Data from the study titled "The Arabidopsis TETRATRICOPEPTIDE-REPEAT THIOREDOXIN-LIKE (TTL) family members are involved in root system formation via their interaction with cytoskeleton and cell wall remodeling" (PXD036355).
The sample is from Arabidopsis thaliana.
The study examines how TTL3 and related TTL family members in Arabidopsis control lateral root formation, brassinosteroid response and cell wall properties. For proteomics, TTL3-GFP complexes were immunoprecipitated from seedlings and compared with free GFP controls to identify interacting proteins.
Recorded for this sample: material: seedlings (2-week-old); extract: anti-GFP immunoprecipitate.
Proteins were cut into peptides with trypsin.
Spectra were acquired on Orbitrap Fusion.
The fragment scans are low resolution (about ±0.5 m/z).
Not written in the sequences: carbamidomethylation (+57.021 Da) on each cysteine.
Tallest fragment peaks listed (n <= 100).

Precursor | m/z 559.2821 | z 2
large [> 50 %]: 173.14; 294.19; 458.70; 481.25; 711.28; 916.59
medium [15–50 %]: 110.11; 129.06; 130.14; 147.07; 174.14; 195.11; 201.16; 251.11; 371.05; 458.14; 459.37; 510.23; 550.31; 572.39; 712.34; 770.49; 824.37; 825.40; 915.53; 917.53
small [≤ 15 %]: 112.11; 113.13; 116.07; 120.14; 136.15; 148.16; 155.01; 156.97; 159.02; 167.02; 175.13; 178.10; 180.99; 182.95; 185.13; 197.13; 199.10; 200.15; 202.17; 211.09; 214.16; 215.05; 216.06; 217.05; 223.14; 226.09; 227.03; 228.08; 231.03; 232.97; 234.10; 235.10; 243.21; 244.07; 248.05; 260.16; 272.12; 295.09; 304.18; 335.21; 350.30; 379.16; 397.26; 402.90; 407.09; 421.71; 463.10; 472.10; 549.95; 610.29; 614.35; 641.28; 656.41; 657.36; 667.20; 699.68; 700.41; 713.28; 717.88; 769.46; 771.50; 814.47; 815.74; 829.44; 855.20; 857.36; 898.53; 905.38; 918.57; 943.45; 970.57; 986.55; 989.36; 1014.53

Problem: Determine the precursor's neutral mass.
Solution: Neutral mass: 1116.550 Da; formula: (m/z − 1.00728) × 2.

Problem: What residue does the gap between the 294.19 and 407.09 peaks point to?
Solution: The spacing of 112.90 matches leucine or isoleucine (L/I), whose residue mass is 113.08.

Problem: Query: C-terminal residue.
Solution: Arginine, i.e. R.

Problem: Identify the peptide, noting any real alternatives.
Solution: VGHLTFQCR
Probability: 99%
Could also be: none close

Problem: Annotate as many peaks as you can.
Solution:
H immonium	110.11
F immonium	120.14
a2	129.06
b2	156.97
b3	294.19
y2	335.21
b4	407.09
y3	463.10
y7²⁺	481.25
prec-H2O²⁺	550.31
y4	610.29
y5	711.28
y5+i	712.34
y6	824.37
y6+i	825.40

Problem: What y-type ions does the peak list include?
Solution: y2, y3, y4, y5, y6 and y7.

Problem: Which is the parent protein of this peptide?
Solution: CAX-interacting protein 4 (CXIP4, Q84Y18), residues 89 to 97 (shared; other genes: 2).

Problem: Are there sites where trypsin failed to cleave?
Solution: None present.